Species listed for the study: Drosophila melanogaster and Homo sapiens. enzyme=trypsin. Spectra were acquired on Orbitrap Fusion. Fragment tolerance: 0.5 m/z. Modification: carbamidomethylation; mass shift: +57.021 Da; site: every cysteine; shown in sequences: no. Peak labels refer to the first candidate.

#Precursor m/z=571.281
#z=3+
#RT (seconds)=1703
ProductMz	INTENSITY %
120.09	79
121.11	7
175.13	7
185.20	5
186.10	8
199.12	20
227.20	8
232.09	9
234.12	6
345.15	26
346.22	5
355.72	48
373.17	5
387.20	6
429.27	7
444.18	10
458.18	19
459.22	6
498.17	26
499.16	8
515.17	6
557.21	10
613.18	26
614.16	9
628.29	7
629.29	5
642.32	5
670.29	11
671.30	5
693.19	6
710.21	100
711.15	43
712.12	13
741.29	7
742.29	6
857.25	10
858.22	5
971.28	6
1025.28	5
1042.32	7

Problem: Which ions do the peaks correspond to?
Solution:
175.13 → y1
498.17 → y3
613.18 → y4
710.21 → y5
355.72 → y5++
857.25 → y6
429.27 → y6++
971.28 → y7
1042.32 → y8
227.20 → b2
387.20 → b3
458.18 → b4
670.29 → b6
741.29 → b7
693.19 → y5-NH3
199.12 → a2
642.32 → a6
120.09 → Imm-F
459.22 → b4 isotope
499.16 → y3 isotope
614.16 → y4 isotope
671.30 → b6 isotope
711.15 → y5 isotope
858.22 → y6 isotope

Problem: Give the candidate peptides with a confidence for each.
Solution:
  IICALVANFPDCYR (near certain)

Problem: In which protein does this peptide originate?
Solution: Integrator complex subunit 2 (IntS2, Q9VX31, Drosophila melanogaster), residues 196 to 209.